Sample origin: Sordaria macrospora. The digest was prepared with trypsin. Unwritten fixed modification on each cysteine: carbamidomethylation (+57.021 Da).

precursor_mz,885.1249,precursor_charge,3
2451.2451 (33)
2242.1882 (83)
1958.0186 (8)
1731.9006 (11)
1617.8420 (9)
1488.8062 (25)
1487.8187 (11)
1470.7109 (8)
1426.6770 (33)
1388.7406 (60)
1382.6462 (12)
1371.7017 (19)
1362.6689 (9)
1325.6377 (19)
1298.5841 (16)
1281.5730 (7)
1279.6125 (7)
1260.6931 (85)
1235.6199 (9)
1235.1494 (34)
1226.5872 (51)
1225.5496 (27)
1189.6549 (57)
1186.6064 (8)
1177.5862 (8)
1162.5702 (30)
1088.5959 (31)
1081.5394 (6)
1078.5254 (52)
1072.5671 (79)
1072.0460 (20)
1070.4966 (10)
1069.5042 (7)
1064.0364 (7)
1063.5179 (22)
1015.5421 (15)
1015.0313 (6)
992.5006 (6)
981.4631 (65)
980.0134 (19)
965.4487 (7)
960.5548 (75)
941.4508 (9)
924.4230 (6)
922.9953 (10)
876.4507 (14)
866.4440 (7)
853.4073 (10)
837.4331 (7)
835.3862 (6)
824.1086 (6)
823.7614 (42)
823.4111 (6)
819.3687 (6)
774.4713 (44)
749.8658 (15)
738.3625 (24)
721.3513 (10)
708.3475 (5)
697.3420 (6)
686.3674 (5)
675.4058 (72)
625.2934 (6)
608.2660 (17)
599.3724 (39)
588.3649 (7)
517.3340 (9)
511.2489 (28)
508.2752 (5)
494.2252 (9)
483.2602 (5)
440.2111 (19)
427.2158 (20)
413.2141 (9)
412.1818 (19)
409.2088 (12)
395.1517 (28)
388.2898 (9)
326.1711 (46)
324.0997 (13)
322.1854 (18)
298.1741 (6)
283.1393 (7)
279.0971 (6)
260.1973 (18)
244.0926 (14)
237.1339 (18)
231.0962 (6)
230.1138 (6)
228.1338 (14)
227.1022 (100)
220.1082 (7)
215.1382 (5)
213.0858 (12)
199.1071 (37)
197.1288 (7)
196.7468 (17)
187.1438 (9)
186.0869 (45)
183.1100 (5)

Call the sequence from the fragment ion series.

The precursor sits at m/z 885.1249 with charge 3+, so the neutral mass is 2652.353 Da.

Series: y; read from: C-terminus; start: water plus a proton (19.018):
y2 260.1973: +241.1795 = a mass that would fit K + L/I
y3 388.2898: +128.0925 = K
y4 517.3340: +129.0442 = E
y5 588.3649: +71.0309 = A
y6 675.4058: +87.0409 = S
y7 774.4713: +99.0655 = V
y8 960.5548: +186.0835 = W
y9 1088.5959: +128.0411 = Q
y10 1189.6549: +101.0590 = T
y11 1260.6931: +71.0382 = A
y12 1388.7406: +128.0475 = Q
y13 1487.8187: +99.0781 = V
y? 1958.0186: +470.1999 = an unassigned stretch
The whole peptide (MH+) lies 695.34 above the last y ion, matching an unassigned stretch

Reading the b ions from the N-terminus, with a proton (1.007) as the start:
b2 186.0869: +185.0796 = a mass that would fit A + N, or G + Q
b3 283.1393: +97.0524 = P
b4 412.1818: +129.0425 = E
b5 511.2489: +99.0671 = V
b6 625.2934: +114.0445 = N

Joining the ladders at b 625.2934 and y 1958.0186: 71.06 = A

These singly charged ions give only part of the sequence: <gap 185.0796>PEVNA<gap 470.1999>VQATQWVSAEK<gap 241.1795>.

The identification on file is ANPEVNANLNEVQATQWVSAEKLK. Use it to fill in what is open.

185.0796 = AN (calculated 185.080)
470.1999 = NLNE (calculated 470.213)
241.1795 = LK (calculated 241.179)
Total: 2652.351 Da calculated, 2652.353 Da from the precursor.

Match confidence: very high
What each peak is:
  186.0869 b2
  260.1973 y2
  283.1393 b3
  326.1711 int(PEV)
  388.2898 y3
  395.1517 b4-NH3
  412.1818 b4
  413.2141 int(NANL)
  440.2111 int(NPEV)
  494.2252 b5-NH3
  511.2489 b5
  517.3340 y4
  588.3649 y5
  608.2660 b6-NH3
  625.2934 b6
  675.4058 y6
  686.3674 y12-NH3(2+)
  774.4713 y7
  960.5548 y8
  1015.0313 y18(2+)
  1072.0460 y19(2+)
  1088.5959 y9
  1177.5862 y21-NH3(2+)
  1189.6549 y10
  1260.6931 y11
  1371.7017 y12-NH3
  1388.7406 y12
  1487.8187 y13
  1958.0186 y17
  2242.1882 y20
  2451.2451 y22-NH3